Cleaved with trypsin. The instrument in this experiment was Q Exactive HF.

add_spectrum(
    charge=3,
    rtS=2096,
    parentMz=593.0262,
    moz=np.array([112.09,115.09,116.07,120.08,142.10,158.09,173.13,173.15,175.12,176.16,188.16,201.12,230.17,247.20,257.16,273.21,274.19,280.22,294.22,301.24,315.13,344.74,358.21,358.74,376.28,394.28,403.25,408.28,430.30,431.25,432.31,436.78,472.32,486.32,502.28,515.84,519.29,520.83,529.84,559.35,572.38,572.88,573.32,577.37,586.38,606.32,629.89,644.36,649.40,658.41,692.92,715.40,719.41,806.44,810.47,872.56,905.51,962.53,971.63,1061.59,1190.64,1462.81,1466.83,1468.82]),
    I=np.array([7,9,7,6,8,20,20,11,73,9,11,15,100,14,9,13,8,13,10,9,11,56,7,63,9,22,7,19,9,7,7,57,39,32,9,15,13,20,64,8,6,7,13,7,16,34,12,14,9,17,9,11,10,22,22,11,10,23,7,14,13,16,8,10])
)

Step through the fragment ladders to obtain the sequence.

With a charge of 3+, the precursor at m/z 593.0262 amounts to 1776.057 Da as a neutral molecule.

y series, read from the C-terminus, starting from water plus a proton (19.018):
y1 175.12: +156.10 = R
y2 274.19: +99.07 = V
y ion 519.29: +245.10 = a gap that may be M + N (this step gives no order)
y ion 606.32: +87.03 = S
y ion 719.41: +113.09 = L/I
y ion 806.44: +87.03 = S
y ion 905.51: +99.07 = V
y ion 962.53: +57.02 = G
y ion 1061.59: +99.06 = V
y ion 1190.64: +129.05 = E
The gap from the last y ion to the whole peptide (MH+) is 586.42, which corresponds to K(+229.16) with the terminal +229.16

b series, N-terminal residue first, counted from a proton (1.007):
b ion 872.56: +871.55 = an unresolved gap
b ion 971.63: +99.07 = V

From these steps alone: [TMT6plex]-K[TMT6plex]EVGVSLS<245.10>VR. L = Leu or Ile.

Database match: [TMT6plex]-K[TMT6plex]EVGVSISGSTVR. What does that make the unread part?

245.10 Da is GST, whose residues add up to 245.101.
Peptide mass: 1776.051 Da (calculated).

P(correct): 99%
Matched peaks: 230.17: tag ion | 175.12: y1 | 529.84: b6++ | 358.74: b2++ | 436.78: b4++ | 606.32: y6 | 486.32: b5++ | 962.53: y10 | 806.44: y8 | 520.83: b6-H2O++ | 158.09: y1-NH3 | 173.13: SI-CO internal | 408.28: b3++ | 658.41: b9++ | 586.38: b7++ | 201.12: SI internal | 1061.59: y11 | 1190.64: y12 | 519.29: y5 | 629.89: b8++ | 872.56: b4 | 294.22: b1++ | 719.41: y7 | 905.51: y9 | 692.92: b10-H2O++ | 257.16: y2-NH3 | 649.40: b9-H2O++ | 274.19: y2 | 971.63: b5 | 577.37: b7-H2O++ | 358.21: y3-NH3 | 112.09: imm R-NH3